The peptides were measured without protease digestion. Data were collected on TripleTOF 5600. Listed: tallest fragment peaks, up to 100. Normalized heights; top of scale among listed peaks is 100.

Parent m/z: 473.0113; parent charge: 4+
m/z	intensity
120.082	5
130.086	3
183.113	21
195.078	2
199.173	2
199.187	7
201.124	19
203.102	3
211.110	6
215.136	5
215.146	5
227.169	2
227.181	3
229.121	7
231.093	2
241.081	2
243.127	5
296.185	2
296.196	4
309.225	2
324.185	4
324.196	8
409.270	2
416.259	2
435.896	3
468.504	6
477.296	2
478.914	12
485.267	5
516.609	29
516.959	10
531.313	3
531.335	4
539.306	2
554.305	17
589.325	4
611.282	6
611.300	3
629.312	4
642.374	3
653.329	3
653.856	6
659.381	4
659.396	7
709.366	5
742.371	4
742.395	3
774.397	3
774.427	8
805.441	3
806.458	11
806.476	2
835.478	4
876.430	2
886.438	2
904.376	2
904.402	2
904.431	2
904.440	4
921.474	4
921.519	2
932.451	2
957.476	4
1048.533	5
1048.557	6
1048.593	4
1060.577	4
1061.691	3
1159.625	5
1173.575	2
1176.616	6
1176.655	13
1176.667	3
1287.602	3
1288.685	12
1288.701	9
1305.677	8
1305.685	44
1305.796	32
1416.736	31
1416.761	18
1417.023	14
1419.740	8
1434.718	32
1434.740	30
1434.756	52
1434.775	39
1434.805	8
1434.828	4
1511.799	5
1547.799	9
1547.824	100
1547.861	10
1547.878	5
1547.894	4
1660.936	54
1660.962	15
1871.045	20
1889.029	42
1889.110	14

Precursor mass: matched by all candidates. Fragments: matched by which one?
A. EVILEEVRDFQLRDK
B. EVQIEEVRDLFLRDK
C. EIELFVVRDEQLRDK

A (EVILEEVRDFQLRDK). How many b and y ions does each candidate match? 17 for A, 5 for B and 4 for C.

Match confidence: confident
Peak annotations: [(120.082, "immonium F"), (130.086, "y1-NH3"), (201.124, "a2"), (211.110, "b2-H2O"), (227.181, "int IL"), (229.121, "b2"), (324.196, "b3-H2O"), (435.896, "y10^3"), (468.504, "precursor-H2O^4"), (478.914, "y11^3"), (485.267, "int ILEE"), (516.609, "y12^3"), (531.335, "y4"), (539.306, "y8^2"), (554.305, "y13^3"), (642.374, "y5-NH3"), (653.329, "y10^2"), (659.381, "y5"), (709.366, "y11-NH3^2"), (774.427, "y12^2"), (805.441, "b13-H2O^2"), (806.458, "y6"), (904.440, "y7-NH3"), (921.474, "y7"), (1060.577, "y8-NH3"), (1159.625, "y9-NH3"), (1176.655, "y9"), (1288.685, "y10-NH3"), (1305.685, "y10"), (1416.736, "y11-H2O"), (1434.740, "y11"), (1547.824, "y12"), (1660.936, "y13"), (1889.029, "precursor")]